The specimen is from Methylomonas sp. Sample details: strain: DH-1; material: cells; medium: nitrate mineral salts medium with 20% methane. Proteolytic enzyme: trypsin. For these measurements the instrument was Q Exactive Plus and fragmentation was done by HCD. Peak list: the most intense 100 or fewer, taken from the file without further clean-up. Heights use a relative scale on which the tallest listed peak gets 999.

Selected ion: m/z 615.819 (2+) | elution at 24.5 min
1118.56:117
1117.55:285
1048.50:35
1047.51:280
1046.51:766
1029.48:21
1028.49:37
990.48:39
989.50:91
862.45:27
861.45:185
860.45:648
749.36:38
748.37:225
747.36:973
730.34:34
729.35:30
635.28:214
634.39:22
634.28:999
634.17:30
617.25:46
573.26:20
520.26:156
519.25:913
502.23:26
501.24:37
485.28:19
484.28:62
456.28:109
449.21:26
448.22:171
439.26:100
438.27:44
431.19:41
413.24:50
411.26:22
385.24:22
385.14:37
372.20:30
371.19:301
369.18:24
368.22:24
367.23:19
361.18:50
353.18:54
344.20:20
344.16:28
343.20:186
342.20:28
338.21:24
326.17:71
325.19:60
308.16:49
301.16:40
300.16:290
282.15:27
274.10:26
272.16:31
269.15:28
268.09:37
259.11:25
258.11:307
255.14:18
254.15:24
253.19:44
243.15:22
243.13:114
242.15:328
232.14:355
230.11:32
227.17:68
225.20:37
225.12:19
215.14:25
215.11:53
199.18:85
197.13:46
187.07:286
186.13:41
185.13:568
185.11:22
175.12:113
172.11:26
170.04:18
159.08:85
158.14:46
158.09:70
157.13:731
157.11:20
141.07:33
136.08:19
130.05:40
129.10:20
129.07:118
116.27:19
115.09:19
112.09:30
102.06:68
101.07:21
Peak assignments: y1 +R = 175.12, y2 +G = 232.14, y3 +E = 361.18, y4 +S = 448.22, y5 +A = 519.25, y6 +D = 634.28, y7 +L = 747.36, y8 +L = 860.45, y9 +E = 989.50, y10 +G = 1046.51, y11 +A = 1117.55, b2 +LA = 185.13, b3 +G = 242.15, b4 +E = 371.19, b5 +L = 484.28, y1-H2O = 157.11, y1-NH3 = 158.09, y2-NH3 = 215.11, y3-NH3 = 344.16, y4-NH3 = 431.19, y5-H2O = 501.24, y5-NH3 = 502.23, y7-H2O = 729.35, y7-NH3 = 730.34, y10-H2O = 1028.49, y10-NH3 = 1029.48, b4-H2O = 353.18, a2 = 157.13, a4 = 343.20, a5 = 456.28, int AG-CO = 101.07, int AG = 129.07, int AS-H2O = 141.07, int AS = 159.08, int GE = 187.07, int LL-CO = 199.18, int EL-CO = 215.14, int EL-H2O = 225.12, int LL = 227.17, int EL = 243.13, int AGE = 258.11, int DAS = 274.10, int GEL-H2O = 282.15, int GEL = 300.16, int LLD = 342.20, int GELL = 413.24, Imm-E = 102.06, Imm-R-NH3 = 112.09, a2 iso1 = 158.14, b2 iso1 = 186.13, b3 iso1 = 243.15, int AGE iso1 = 259.11, int GEL iso1 = 301.16, a4 iso1 = 344.20, b4 iso1 = 372.20, y5 iso1 = 520.26, y6 iso1 = 635.28, y7 iso1 = 748.37, y8 iso1 = 861.45, y8 iso2 = 862.45, y10 iso1 = 1047.51, y11 iso1 = 1118.56
Putative peptide: LAGELLDASEGR
Posterior probability: 0.99
Chemical formula: C51H87N15O20
Theoretical neutral mass: 1229.6252 Da
Cleavages seen: 11 of 11
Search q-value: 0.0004
Neutral mass: 1229.623 Da
Residues the ladder does not order: none